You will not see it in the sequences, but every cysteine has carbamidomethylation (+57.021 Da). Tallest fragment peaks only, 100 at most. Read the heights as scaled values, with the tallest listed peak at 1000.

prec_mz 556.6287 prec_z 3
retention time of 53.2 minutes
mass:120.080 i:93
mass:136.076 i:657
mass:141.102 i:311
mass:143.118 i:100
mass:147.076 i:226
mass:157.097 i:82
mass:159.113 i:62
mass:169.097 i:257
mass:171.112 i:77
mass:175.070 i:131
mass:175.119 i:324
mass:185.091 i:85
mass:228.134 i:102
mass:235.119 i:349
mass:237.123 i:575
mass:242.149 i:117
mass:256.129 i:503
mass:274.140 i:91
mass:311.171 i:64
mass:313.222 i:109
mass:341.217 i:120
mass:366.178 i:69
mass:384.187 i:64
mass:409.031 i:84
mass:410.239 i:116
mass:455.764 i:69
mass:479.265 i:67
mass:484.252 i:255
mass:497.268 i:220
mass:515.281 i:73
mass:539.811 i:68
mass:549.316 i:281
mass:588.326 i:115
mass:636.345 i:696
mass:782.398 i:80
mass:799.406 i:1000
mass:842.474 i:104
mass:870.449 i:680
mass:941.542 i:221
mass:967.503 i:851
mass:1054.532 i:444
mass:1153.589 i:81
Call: SSVAGIVSPAYSNFIR [99%]
Modifications: none
Monoisotopic mass: 1666.8679 Da
Backbone bonds with an ion: 10 of 15
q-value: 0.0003
Precursor neutral mass: 1666.864 Da
Residues the ladder does not order: A4-I6, N13-I15
Explained peaks:
ion	m/z
immonium F	120.080
immonium Y	136.076
int PA-CO	141.102
int VA-CO	143.118
a(2)	147.076
int SP-CO	157.097
int PA	169.097
int VA	171.112
b(2)	175.070
y(1)	175.119
int SP	185.091
int VAG	228.134
int AGI	242.149
b(3)-H2O	256.129
b(3)	274.140
int VAGI	341.217
b(5)-H2O	384.187
y(8)^2	484.252
b(6)-H2O	497.268
b(6)	515.281
y(4)	549.316
y(5)	636.345
y(6)	799.406
y(7)	870.449
y(8)	967.503
y(9)	1054.532
y(10)	1153.589

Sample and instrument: For digestion, trypsin was used. Instrument = Q Exactive Plus; fragmentation = HCD.